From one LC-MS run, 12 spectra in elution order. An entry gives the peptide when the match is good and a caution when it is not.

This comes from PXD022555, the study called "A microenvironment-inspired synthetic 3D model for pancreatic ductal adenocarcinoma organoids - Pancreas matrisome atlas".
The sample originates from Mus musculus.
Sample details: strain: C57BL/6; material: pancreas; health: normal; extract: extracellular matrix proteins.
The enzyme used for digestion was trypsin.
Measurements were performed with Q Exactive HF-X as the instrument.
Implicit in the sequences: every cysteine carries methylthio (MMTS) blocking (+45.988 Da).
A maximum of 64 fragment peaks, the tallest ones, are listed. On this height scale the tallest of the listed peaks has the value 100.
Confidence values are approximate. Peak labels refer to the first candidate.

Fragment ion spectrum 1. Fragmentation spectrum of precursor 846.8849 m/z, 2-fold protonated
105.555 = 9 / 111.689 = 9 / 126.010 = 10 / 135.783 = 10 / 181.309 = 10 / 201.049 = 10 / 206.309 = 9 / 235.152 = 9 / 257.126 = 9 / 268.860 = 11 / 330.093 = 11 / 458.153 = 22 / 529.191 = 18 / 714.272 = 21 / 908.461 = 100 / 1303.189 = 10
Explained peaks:
b2: 201.049
int. GAQ: 257.126
b3: 330.093
b5: 458.153
b6: 529.191
b8: 714.272
y10: 908.461
Proposed peptide: [+27.9949]-DGEAGAQGAPGPAGPAGER
P(correct): 40%

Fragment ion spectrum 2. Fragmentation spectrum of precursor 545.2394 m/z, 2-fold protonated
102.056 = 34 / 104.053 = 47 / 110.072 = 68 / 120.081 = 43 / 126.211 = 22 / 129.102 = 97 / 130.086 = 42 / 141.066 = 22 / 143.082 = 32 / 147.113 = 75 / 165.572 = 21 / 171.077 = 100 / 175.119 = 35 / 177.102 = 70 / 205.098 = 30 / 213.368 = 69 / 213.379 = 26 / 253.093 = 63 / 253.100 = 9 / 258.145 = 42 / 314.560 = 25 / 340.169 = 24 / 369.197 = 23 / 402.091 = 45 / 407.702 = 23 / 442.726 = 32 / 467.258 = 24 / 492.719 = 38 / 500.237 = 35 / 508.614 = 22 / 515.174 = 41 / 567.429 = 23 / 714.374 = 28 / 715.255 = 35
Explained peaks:
E immonium: 102.056
H immonium: 110.072
y1-H2O: 129.102
y1-NH3: 130.086
y1: 147.113
b2: 253.093
y2-H2O: 258.145
b3: 402.091
b4: 515.174
b6: 715.255
Proposed peptide: [+27.9949]-SHCIAEVEK
P(correct): 80%

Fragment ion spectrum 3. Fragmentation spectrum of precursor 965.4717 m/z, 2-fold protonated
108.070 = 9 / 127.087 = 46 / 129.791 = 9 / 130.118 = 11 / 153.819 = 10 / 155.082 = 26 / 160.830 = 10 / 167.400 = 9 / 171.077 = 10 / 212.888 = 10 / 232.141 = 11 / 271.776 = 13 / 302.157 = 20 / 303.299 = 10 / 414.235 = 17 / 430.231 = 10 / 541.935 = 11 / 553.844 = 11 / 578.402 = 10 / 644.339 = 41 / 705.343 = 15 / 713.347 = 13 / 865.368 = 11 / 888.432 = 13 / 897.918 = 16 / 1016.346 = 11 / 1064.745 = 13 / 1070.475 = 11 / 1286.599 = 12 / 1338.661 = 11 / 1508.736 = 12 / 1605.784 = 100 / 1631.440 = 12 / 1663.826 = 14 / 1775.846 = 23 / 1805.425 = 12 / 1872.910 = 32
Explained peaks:
a2: 127.087
b2: 155.082
int. P[+15.9949]G: 171.077
y2: 232.141
y6: 644.339
y18²⁺: 888.432
b14: 1286.599
y13: 1338.661
y15: 1508.736
y16: 1605.784
y18: 1775.846
y19: 1872.910
Proposed peptide: GPP[+15.9949]GPP[+15.9949]GPP[+15.9949]GEQGLP[+15.9949]GIEGR
P(correct): 35%

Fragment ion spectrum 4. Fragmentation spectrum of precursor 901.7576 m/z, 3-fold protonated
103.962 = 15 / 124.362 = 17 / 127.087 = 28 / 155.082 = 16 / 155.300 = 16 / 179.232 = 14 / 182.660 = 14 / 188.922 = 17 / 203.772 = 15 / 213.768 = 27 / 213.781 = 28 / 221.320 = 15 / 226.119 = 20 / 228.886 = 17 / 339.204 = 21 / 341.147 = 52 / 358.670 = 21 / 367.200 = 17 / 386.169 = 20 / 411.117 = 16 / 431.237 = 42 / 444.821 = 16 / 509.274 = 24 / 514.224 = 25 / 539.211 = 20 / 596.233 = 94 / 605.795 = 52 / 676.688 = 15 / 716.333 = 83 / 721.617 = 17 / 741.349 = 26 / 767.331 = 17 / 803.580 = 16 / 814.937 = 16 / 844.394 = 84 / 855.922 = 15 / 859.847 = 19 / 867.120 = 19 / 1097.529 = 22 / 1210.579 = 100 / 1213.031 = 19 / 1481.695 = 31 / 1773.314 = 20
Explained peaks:
b13²⁺: 716.333
y16²⁺: 844.394
Proposed peptide: GKVMASMFYEVSTRTSSSFAAAM[+15.9949]AR as its M+1 isotope
P(correct): 15%
Other candidates: GKVM[+15.9949]ASMFYEVSTRTSSSFAAAMAR as its M+1 isotope, probability 10%; GKVMASM[+15.9949]FYEVSTRTSSSFAAAMAR as its M+1 isotope, probability 10%
Same sequence; the site is what is uncertain.

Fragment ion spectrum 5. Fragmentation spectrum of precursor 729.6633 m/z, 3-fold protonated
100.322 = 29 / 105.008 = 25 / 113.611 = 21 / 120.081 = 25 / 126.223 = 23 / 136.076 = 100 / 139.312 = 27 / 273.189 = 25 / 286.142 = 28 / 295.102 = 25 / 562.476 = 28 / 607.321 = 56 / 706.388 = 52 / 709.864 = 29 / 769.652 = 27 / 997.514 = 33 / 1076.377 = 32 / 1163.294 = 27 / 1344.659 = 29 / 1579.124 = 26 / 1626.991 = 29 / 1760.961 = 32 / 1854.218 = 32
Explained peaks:
Y immonium: 136.076
y5: 607.321
y6: 706.388
y8: 997.514
b10: 1076.377
Proposed peptide: CPNGQVDSNDIYQVTPAYR as its M+1 isotope
P(correct): 60%

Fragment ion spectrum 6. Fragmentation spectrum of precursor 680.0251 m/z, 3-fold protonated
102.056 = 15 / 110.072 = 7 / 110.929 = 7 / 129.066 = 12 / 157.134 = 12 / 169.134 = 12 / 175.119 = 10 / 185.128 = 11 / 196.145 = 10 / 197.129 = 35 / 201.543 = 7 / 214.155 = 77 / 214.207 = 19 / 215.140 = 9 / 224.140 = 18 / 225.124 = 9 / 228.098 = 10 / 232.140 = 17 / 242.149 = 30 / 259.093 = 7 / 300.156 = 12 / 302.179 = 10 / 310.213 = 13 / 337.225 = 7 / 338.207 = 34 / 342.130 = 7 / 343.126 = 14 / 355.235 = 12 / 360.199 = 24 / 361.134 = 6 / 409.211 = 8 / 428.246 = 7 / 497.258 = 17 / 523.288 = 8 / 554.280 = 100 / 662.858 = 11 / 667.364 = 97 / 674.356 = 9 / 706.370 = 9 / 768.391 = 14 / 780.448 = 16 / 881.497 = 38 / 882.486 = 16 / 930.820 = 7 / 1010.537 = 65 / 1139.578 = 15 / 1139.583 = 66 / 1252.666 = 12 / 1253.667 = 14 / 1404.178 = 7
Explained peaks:
E immonium: 102.056
H immonium: 110.072
int. LA-CO: 157.134
y1: 175.119
int. LA: 185.128
int. TI-H2O: 197.129
a2: 214.155
int. TI: 215.140
b2-H2O: 224.140
b2-NH3: 225.124
y2: 232.140
b2: 242.149
int. EE: 259.093
int. LAN[+0.9840]: 300.156
b3-H2O: 337.225
b3-NH3: 338.207
b3: 355.235
y3: 360.199
int. AN[+0.9840]SS: 361.134
y4: 497.258
b5-H2O: 523.288
y5: 554.280
y6: 667.364
b8-H2O: 768.391
y7: 780.448
y8: 881.497
y9: 1010.537
y10: 1139.578
y11: 1252.666
y11 M+1: 1253.667
Proposed peptide: QLLAN[+0.9840]SSALEETILGHQGR
P(correct): 90%

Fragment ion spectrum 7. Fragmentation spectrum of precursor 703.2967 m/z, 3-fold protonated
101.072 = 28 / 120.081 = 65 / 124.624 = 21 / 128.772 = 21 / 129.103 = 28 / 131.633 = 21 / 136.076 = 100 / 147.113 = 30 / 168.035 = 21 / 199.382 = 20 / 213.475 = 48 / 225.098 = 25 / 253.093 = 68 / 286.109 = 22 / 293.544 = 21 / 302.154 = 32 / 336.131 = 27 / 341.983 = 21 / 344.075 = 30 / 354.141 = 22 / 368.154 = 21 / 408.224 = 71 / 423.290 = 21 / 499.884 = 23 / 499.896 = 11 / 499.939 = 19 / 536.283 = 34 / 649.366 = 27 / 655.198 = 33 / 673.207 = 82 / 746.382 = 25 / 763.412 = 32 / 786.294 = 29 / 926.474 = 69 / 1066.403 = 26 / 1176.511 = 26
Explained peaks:
Q immonium: 101.072
F immonium: 120.081
y1-H2O: 129.103
Y immonium: 136.076
y1: 147.113
a2: 225.098
b2: 253.093
b3-H2O: 336.131
b3: 354.141
y4: 408.224
y5: 536.283
y6: 649.366
b6-H2O: 673.207
y7-NH3: 746.382
y7: 763.412
b7-H2O: 786.294
y8: 926.474
y10: 1176.511
Proposed peptide: N[+0.9840]HTCTSLQTCYNLQGGFK
P(correct): 90%

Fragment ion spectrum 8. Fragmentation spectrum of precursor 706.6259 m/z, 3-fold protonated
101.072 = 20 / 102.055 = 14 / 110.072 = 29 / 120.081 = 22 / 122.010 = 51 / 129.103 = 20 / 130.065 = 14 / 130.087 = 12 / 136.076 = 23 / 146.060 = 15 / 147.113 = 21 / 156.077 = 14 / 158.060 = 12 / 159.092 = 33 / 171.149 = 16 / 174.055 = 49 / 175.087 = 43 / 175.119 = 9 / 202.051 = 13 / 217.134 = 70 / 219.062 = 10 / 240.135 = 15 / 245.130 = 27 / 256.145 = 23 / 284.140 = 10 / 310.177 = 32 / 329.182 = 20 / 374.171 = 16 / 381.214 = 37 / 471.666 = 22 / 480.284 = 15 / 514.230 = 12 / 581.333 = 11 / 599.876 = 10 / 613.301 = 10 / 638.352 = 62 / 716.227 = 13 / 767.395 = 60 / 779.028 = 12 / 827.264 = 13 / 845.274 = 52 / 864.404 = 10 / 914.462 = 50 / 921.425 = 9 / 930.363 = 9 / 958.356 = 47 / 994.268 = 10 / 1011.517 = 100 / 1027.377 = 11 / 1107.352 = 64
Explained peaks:
E immonium: 102.055
H immonium: 110.072
F immonium: 120.081
y1-H2O: 129.103
y1-NH3: 130.087
Y immonium: 136.076
y1: 147.113
W immonium: 159.092
int. PF-CO: 217.134
int. PF: 245.130
y2: 310.177
int. GTVA: 329.182
int. PFE: 374.171
y3: 381.214
y4: 480.284
y5: 581.333
y6: 638.352
b6: 716.227
y7: 767.395
b7-H2O: 827.264
b7: 845.274
y8: 914.462
a8: 930.363
b8: 958.356
y9: 1011.517
b9: 1107.352
Proposed peptide: GW[+31.9898]GPHCEICPFEGTVAYK
P(correct): 85%
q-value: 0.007

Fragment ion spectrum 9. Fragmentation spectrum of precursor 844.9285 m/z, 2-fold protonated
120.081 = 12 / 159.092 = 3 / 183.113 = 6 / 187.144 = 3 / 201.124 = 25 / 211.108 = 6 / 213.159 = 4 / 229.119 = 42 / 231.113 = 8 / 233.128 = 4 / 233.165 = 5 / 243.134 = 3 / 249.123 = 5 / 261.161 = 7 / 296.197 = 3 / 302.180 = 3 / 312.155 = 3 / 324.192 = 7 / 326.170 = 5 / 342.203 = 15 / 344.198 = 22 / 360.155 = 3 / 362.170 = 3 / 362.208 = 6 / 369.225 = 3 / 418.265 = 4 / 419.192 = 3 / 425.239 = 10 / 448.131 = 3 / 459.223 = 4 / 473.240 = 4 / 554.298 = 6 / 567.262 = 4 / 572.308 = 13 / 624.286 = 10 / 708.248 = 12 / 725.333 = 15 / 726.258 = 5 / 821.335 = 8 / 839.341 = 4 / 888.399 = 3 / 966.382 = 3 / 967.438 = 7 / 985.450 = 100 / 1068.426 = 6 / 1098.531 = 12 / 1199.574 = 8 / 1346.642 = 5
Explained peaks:
F immonium: 120.081
a2: 201.124
b2-H2O: 211.108
int. VI: 213.159
b2: 229.119
int. FT-H2O: 231.113
int. IF-CO: 233.165
int. FT: 249.123
int. IF: 261.161
b3-H2O: 324.192
b3: 342.203
int. IFT-H2O: 344.198
int. PYT: 362.170
int. IFT: 362.208
y4: 418.265
int. PYTG: 419.192
y5: 567.262
b5-H2O: 572.308
y6: 624.286
y7: 725.333
y8: 888.399
y9-H2O: 967.438
y9: 985.450
y10: 1098.531
y11: 1199.574
y12: 1346.642
Proposed peptide: EVIFTIPYTGCGTIK as its M+1 isotope
P(correct): 99%
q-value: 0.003

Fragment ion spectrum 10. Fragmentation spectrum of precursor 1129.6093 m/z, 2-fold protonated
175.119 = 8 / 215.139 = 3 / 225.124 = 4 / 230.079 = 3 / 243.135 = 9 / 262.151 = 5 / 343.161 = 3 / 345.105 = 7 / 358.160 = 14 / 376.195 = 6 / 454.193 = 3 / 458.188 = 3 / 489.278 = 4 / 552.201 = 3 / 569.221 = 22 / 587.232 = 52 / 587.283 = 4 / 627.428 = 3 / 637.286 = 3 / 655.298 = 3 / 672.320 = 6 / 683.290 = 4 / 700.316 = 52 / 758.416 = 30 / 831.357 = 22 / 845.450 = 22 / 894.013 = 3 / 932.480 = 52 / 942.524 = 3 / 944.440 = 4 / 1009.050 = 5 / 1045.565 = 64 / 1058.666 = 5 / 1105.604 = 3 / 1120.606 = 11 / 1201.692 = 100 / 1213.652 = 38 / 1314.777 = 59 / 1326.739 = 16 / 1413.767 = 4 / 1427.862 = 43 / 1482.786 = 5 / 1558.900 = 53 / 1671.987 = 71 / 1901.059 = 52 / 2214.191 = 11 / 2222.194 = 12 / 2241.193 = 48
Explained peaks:
y1: 175.119
a2: 215.139
b2-H2O: 225.124
int. DN: 230.079
b2: 243.135
int. LDN: 343.161
int. DND: 345.105
b3: 358.160
b4-H2O: 454.193
int. LDND: 458.188
b5-H2O: 569.221
b5: 587.232
a6: 672.320
b6-NH3: 683.290
b6: 700.316
b7: 831.357
y16²⁺: 894.013
y17-NH3²⁺: 942.524
b8: 944.440
precursor-H2O²⁺: 1120.606
y11: 1201.692
y12: 1314.777
y13: 1427.862
y14: 1558.900
y15: 1671.987
y17: 1901.059
Proposed peptide: [+27.9949]-TLDNDIMLIKLSSP[+15.9949]VTLNAR
P(correct): 40%

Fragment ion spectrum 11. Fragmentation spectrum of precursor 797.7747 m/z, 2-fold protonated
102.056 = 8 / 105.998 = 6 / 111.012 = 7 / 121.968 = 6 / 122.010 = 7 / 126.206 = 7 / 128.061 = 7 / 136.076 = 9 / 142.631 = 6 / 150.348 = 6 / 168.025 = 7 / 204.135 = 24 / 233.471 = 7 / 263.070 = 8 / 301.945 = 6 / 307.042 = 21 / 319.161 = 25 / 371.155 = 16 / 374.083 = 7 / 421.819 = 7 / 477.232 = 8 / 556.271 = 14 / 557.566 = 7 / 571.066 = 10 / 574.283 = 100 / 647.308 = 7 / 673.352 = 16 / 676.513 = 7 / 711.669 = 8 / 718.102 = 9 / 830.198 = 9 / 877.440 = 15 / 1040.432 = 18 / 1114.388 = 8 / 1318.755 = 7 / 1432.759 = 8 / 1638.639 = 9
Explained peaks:
E immonium: 102.056
y2: 204.135
int. DM[+15.9949]: 263.070
b2: 307.042
y3: 319.161
int. PSAD: 371.155
y5: 477.232
y6-H2O: 556.271
b4: 571.066
y6: 574.283
y7: 673.352
b5: 718.102
y9: 877.440
Proposed peptide: [+27.9949]-CECDM[+15.9949]GFVPSADGK
P(correct): 90%
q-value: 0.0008

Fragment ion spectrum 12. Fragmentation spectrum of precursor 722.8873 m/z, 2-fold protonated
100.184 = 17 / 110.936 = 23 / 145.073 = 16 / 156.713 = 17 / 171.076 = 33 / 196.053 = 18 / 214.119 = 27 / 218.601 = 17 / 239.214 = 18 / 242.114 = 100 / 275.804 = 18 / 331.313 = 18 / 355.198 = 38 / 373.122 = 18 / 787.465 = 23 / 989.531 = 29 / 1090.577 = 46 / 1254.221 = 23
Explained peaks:
b2: 171.076
a3: 214.119
b3: 242.114
b4: 355.198
y7: 787.465
y9: 989.531
y10: 1090.577
Proposed peptide: [+27.9949]-AAAITSDLLESLGR
P(correct): 40%